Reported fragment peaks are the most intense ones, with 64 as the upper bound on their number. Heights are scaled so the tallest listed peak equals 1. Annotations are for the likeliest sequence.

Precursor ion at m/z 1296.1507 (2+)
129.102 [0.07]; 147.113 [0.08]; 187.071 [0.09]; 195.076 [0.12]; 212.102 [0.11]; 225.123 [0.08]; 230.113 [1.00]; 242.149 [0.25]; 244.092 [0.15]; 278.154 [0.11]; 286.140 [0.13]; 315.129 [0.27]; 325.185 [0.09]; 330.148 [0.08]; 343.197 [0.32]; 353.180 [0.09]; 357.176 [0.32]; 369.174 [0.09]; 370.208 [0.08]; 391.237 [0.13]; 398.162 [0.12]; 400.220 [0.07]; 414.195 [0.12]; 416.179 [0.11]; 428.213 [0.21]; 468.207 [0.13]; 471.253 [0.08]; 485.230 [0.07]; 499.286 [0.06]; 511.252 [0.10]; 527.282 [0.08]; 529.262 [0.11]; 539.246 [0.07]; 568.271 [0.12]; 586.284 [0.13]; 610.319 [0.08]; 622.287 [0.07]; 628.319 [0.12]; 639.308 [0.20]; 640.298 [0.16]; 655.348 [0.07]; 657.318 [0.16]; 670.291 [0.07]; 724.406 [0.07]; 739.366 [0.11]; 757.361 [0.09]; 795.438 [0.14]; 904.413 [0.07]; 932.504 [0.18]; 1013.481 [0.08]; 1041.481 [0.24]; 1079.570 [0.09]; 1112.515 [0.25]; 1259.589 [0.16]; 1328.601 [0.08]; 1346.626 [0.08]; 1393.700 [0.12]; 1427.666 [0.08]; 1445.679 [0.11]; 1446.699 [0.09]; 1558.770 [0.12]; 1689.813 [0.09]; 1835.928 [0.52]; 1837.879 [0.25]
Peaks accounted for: 147.113 y1 +K | 278.154 y2 +M | 391.237 y3 +L | 724.406 y6 +FSV | 795.438 y7 +A | 932.504 y8 +H | 1079.570 y9 +F | 1393.700 y12 +GQE | 1835.928 y16 | 230.113 b2 +TQ | 343.197 b3 +L | 471.253 b4 +Q | 586.284 b5 +D | 657.318 b6 +A | 129.102 y1-18 | 212.102 b2-18 | 325.185 b3-18 | 568.271 b5-18 | 639.308 b6-18 | 640.298 b6-17 | 739.366 b7-17 | 187.071 internal DA | 242.149 internal QL | 244.092 internal QD | 286.140 internal DAV | 315.129 internal QDA | 330.148 internal PMT | 357.176 internal LQD | 370.208 internal QLQ | 400.220 internal TLGQ | 428.213 internal LQDA
Best hit: TQLQDAVPMTLGQEFHAFSVLMK (99%)
Molecular formula: C116H183N29O34S2; Calculated mass: 2590.2924 Da; Precursor mass error: -2.1 ppm; Explained intensity: 61%; Protein's organism: Proteus mirabilis; Stretches of unproven order: T1-Q2, P8-L11, G12-E14, F18-V20

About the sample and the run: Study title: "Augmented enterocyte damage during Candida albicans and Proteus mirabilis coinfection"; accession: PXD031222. The study covers Candida albicans and Proteus mirabilis HI4320. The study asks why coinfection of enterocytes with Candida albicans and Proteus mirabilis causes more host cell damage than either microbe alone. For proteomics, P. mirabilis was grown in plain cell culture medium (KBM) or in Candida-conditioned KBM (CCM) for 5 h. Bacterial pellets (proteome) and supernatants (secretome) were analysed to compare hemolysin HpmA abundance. Sample details: strain: HI4320; medium: KBM cell culture medium; treatment: none (unconditioned medium); time: 5 h. Proteins were cut into peptides with trypsin. Recorded on Q Exactive HF.